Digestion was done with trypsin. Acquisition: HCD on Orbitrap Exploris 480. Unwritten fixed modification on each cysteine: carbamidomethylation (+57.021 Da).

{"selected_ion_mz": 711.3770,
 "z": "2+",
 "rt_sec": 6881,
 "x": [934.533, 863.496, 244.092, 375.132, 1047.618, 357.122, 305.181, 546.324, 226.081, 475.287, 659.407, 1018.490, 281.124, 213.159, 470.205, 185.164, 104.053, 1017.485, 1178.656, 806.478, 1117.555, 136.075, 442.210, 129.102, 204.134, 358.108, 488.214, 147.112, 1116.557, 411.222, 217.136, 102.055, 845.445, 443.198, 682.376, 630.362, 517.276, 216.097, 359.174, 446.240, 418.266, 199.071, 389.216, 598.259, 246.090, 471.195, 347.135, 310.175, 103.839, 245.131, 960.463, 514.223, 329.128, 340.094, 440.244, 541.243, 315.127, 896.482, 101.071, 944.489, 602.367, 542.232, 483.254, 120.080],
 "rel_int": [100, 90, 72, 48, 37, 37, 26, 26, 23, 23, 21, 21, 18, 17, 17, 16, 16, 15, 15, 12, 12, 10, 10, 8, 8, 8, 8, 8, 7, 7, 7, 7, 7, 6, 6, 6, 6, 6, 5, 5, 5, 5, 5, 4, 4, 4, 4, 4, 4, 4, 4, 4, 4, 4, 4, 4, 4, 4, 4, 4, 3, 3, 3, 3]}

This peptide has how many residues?
Length: 14 residues.

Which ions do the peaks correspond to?
147.11 = y_1; 204.13 = y_2; 305.18 = y_3; 418.27 = y_4; 475.29 = y_5; 546.32 = y_6; 659.41 = y_7; 806.48 = y_8; 863.50 = y_9; 934.53 = y_10; 1047.62 = y_11; 1178.66 = y_12; 244.09 = b_2; 375.13 = b_3; 488.21 = b_4; 129.10 = y_1-H2O; 226.08 = b_2-H2O; 357.12 = b_3-H2O; 358.11 = b_3-NH3; 470.21 = b_4-H2O; 541.24 = b_5-H2O; 542.23 = b_5-NH3; 598.26 = b_6-H2O; 102.06 = a_1; 216.10 = a_2; 347.14 = a_3; 217.14 = int ML-CO; 245.13 = int ML; 246.09 = int NM; 359.17 = int NML; 389.22 = int LAGF; 104.05 = Imm-M; 120.08 = Imm-F

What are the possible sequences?
1. ENMLAGFIAGITGK, 99%
Probably mixed in: IVISQANSTVVGDYGTITYK, charge 3, m/z 710.38; its peaks: 213.16 = b_2; 310.18 = y_2; 411.22 = y_3; 682.38 = y_6; 960.46 = y_8; 1017.49 = y_9; 1116.56 = y_10